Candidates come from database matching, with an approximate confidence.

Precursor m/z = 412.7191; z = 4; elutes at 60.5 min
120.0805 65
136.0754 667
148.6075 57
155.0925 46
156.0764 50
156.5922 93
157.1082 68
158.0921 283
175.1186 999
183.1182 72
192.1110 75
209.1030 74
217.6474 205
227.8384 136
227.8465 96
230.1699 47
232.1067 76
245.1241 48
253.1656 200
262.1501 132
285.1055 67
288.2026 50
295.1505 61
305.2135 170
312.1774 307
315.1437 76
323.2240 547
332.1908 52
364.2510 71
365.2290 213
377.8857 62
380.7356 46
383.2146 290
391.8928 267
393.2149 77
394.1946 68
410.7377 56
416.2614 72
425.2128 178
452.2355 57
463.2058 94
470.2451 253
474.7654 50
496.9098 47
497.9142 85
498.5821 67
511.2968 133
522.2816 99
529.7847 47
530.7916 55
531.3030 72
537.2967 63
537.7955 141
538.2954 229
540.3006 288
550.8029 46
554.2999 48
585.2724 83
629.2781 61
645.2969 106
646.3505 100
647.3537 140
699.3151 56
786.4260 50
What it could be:
1) [TMTpro]-RRQEEGYYSR [99%]
Molecular formula: C64[13C]7H111N21[15N]2O22; Calculated monoisotopic mass: 1646.8450 Da; Backbone bonds with an ion: 5 of 9; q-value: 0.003; Source protein: Afadin (AFDN, P55196); Precursor neutral mass: 1646.847 Da
Labelled peaks:
* 136.0754 = Imm-Y
* 157.1082 = y1-H2O
* 158.0921 = y1-NH3
* 175.1186 = y1
* 245.1241 = y2-NH3
* 262.1501 = y2
* 305.2135 = intact tag
* 425.2128 = y3
* 522.2816 = b6-NH3++
* 530.7916 = b6++
* 585.2724 = y9-H2O++
* 645.2969 = y5

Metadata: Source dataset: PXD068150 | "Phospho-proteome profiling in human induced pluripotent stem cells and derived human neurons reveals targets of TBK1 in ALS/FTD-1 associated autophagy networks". The analysed material came from Homo sapiens. Cleaved with trypsin. Fragmentation mode: HCD.